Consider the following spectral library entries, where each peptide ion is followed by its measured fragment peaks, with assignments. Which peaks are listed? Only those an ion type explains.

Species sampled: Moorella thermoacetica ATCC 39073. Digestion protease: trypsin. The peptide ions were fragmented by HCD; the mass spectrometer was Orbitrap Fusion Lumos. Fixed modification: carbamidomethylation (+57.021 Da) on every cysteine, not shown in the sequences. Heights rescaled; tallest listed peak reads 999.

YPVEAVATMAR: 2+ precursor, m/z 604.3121
1044.553 (144) "y10"
947.498 (660) "y9"
848.430 (999) "y8"
830.420 (55) "y8-H2O"
719.387 (511) "y7"
659.337 (16) "b6"
648.351 (278) "y6"
631.343 (19) "a6"
595.798 (10) "p-NH3^2"
595.310 (16) "p-H2O^2"
567.315 (10) "PVEAVA internal"
560.275 (39) "b5"
549.282 (321) "y5"
522.779 (241) "y10^2"
513.775 (17) "y10-H2O^2"
496.280 (50) "PVEAV internal"
489.235 (72) "b4"
478.245 (78) "y4"
397.209 (135) "PVEA internal"
377.197 (29) "y3"
360.195 (65) "b3"
342.181 (18) "b3-H2O"
326.172 (130) "PVE internal"
300.156 (40) "VEA internal"
261.124 (236) "b2"
246.156 (20) "y2"
233.129 (210) "a2"
201.087 (10) "EA internal"
197.129 (171) "PV internal"
175.119 (106) "y1"
169.134 (295) "PV-CO internal"
158.092 (13) "y1-NH3"
136.076 (236) "immonium Y"
Estimated probability: 0.99

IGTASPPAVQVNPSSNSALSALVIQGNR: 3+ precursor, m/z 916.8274
1228.692 (216) "y12"
1141.670 (314) "y11"
1135.618 (303) "b12"
1070.638 (636) "y10"
1027.547 (141) "y20^2"
1021.565 (210) "b11"
957.548 (999) "y9"
922.497 (270) "b10"
870.516 (553) "y8"
799.479 (727) "y7"
794.438 (251) "b9"
776.428 (235) "b9-H2O"
706.390 (348) "y14-H2O^2"
686.396 (738) "y6"
592.346 (235) "PPAVQV internal"
587.328 (689) "y5"
493.277 (139) "PPAVQ internal"
474.244 (371) "y4"
365.220 (240) "PPAV internal"
346.181 (390) "y3"
272.160 (142) "b3"
266.150 (156) "PPA internal"
254.149 (168) "b3-H2O"
242.151 (189) "IQ internal"
212.103 (137) "NP internal"
186.088 (150) "QG internal"
175.119 (365) "y1"
Estimated probability: 0.99